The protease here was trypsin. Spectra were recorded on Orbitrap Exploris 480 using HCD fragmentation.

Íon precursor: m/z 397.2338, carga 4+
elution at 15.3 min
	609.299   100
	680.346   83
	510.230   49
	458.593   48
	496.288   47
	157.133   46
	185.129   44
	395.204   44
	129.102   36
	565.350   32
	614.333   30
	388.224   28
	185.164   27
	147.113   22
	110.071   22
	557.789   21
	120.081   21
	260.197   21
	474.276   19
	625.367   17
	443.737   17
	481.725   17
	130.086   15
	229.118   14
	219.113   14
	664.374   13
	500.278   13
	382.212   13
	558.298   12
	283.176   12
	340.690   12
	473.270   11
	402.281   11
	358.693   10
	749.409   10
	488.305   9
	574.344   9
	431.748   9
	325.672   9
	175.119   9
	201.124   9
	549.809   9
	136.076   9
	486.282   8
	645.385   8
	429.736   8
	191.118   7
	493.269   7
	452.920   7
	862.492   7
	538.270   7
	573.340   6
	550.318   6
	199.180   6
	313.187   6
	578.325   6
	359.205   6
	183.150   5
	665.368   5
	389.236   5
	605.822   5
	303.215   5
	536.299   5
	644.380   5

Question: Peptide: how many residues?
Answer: Peptide length = 13 residues.

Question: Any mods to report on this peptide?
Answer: Negative.

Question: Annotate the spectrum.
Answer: y(11)³⁺ at 458.59, y(12)³⁺ at 496.29, y(1)-H2O at 129.10, a(2) at 185.16, y(1) at 147.11, Imm-H at 110.07, y(2) at 260.20, y(5) at 625.37, y(1)-NH3 at 130.09, y(4) at 488.31, b(7)²⁺ at 431.75, b(9)²⁺ at 549.81, b(7) at 862.49, y(5)²⁺ at 313.19, y(3) at 389.24

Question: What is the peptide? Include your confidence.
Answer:
1) VILREHNVHVELK, 0.99

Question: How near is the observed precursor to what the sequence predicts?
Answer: The error is -2.5 ppm relative to the theoretical m/z of 397.2348.